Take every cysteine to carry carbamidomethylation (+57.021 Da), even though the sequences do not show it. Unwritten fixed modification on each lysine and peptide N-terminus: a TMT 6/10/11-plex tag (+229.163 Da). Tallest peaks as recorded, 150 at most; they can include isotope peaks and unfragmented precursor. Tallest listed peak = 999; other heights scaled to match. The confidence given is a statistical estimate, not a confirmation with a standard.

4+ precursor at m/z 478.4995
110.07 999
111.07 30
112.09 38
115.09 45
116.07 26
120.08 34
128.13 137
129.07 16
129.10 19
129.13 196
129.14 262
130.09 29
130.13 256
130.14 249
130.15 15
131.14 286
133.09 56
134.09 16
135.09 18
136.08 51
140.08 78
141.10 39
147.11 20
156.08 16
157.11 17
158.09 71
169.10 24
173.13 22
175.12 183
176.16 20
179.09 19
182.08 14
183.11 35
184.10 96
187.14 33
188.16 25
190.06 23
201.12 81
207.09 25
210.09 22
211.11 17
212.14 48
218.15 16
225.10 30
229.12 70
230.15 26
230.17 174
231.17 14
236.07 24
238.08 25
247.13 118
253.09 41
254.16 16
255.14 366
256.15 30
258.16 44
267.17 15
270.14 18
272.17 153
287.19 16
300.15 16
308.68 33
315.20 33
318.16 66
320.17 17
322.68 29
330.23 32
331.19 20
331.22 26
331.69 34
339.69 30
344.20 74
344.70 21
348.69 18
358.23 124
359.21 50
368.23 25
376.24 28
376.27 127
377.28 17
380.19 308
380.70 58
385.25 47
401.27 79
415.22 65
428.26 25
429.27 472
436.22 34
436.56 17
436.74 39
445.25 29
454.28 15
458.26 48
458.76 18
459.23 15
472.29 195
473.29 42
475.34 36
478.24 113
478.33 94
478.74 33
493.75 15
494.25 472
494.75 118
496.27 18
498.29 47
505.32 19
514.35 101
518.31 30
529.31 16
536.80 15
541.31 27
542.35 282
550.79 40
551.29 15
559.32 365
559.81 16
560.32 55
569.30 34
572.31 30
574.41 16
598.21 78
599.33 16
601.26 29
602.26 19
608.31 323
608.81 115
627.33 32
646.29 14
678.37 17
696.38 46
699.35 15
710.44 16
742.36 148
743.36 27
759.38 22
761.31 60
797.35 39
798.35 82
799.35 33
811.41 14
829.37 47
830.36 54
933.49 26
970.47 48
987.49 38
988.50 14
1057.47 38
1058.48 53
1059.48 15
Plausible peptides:
  EREDLDLDHSSLPR (99%)
Modifications: only the fixed ones
Bond coverage: 13 of 13
Protein: Polycystin-2 (PKD2, Q13563)
Position in protein: 785-798
Organism: Homo sapiens
Precursor neutral mass: 1909.969 Da
Explained peaks:
- H immonium, 110.07
- H immonium 13C, 111.07
- R-NH3 immonium, 112.09
- reporter ion, 128.13
- reporter ion, 129.13
- reporter ion, 129.14
- reporter ion, 130.13
- reporter ion, 130.14
- reporter ion, 130.15
- reporter ion, 131.14
- y1-H2O, 157.11
- y1-NH3, 158.09
- int SL-CO, 173.13
- y1, 175.12
- int SL-H2O, 183.11
- int SL, 201.12
- int HS-H2O, 207.09
- int HS, 225.10
- int DL, 229.12
- cleaved tag, 230.17
- cleaved tag 13C, 231.17
- int DH, 253.09
- y2-H2O, 254.16
- y2-NH3, 255.14
- y2-NH3 13C, 256.15
- b2++, 258.16
- y2, 272.17
- b3++, 322.68
- a1, 331.22
- y6-H2O++, 339.69
- y6++, 348.69
- b1, 359.21
- y3-NH3, 368.23
- b4++, 380.19
- b4++ 13C, 380.70
- y3, 385.25
- b5++, 436.74
- y4-H2O, 454.28
- y4, 472.29
- y4 13C, 473.29
- b6++, 494.25
- b6++ 13C, 494.75
- b2-NH3, 498.29
- y5-H2O, 541.31
- b7++, 550.79
- b7++ 13C, 551.29
- y5, 559.32
- y5 13C, 560.32
- b8++, 608.31
- b8++ 13C, 608.81
- b3-NH3, 627.33
- y6-H2O, 678.37
- y6, 696.38
- b4-NH3, 742.36
- b4-NH3 13C, 743.36
- b4, 759.38
- y7, 811.41
- b6-NH3, 970.47
- b6, 987.49
- b6 13C, 988.50

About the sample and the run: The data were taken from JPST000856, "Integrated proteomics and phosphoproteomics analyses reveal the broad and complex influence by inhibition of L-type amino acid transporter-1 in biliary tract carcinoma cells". The sample is from Homo sapiens. Experimental condition: strain: KKU-100; material: biliary tract cancer cells; extract: whole proteome. The protease here was trypsin. The measurements were made on Q Exactive.